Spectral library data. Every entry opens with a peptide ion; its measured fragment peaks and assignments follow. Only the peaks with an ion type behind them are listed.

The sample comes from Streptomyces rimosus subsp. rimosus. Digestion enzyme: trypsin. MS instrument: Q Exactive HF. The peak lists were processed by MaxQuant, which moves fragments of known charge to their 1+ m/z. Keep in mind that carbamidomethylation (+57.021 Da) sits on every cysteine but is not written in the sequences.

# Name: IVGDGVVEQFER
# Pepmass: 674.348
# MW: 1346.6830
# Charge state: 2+
M/Z  norm. int.  ion
175.120  58  y1
185.165  46  a2
213.161  16  b2
579.291  10  y4
708.332  23  y5
807.401  47  y6
963.495  28  y8
1135.542  100  y10
1234.619  11  y11
Confidence in the match: confident, 99%

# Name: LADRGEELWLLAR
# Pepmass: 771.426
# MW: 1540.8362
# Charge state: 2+
M/Z  norm. int.  ion
157.134  2  a2
159.092  6  immonium W
175.120  7  y1
185.129  1  b2
246.157  1  y2
621.853  4  y10++
762.426  1  parent-H2O++
884.449  2  b8
900.536  1  y7
1070.542  4  b9
1086.600  3  y9
1183.619  1  b10
1340.705  1  y11-NH3
1367.742  2  b12
1541.844  100  parent
Confidence in the match: confident, 99%

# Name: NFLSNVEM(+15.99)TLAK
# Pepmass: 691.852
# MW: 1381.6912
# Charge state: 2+
M/Z  norm. int.  ion
102.056  4  immonium E
120.082  65  immonium F
129.103  13  y1-H2O
130.087  5  y1-NH3
147.113  11  y1
157.135  4  internal LA-CO
185.129  4  internal LA
186.124  5  internal NV-CO
201.124  7  y2-NH3
214.119  4  internal NV
215.140  4  internal TL
218.151  9  y2
234.125  100  a2
262.120  44  b2
331.234  4  y3
357.194  6  b3-H2O
358.176  11  b3-NH3
375.204  33  b3
432.284  8  y4
579.318  9  y5
644.366  9  y6-CH4SO
708.363  22  y6
743.438  4  y7-CH4SO
807.430  7  y7
857.476  10  y8-CH4SO
921.477  9  y8
944.509  32  y9-CH4SO
1008.503  36  y9
1057.590  20  y10-CH4SO
1121.593  19  y10
Confidence in the match: confident, 99%

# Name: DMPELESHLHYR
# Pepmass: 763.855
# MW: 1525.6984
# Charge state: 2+
M/Z  norm. int.  ion
110.072  7  immonium H
136.077  4  immonium Y
175.120  22  y1
199.108  8  internal PE-CO
219.080  15  a2
227.103  23  internal PE
247.075  4  b2
338.183  10  y2
340.187  15  internal PEL
469.232  4  internal PELE
475.242  14  y3
583.291  4  y9-H2O++
588.327  10  y4
725.386  8  y5
812.417  27  y6
941.462  29  y7
1054.544  34  y8
1183.586  19  y9
1280.641  100  y10
1411.689  8  y11
Confidence in the match: confident, 99%

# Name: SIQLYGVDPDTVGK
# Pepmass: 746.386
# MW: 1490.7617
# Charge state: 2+
M/Z  norm. int.  ion
129.103  51  y1-H2O
130.087  22  y1-NH3
136.076  42  immonium Y
147.113  56  y1
173.129  56  a2
201.124  48  b2
204.135  18  y2
329.183  74  b3
616.333  100  y6
731.360  16  y7
887.451  48  y9
1050.514  53  y10
1163.599  21  y11
Confidence in the match: confident, 99%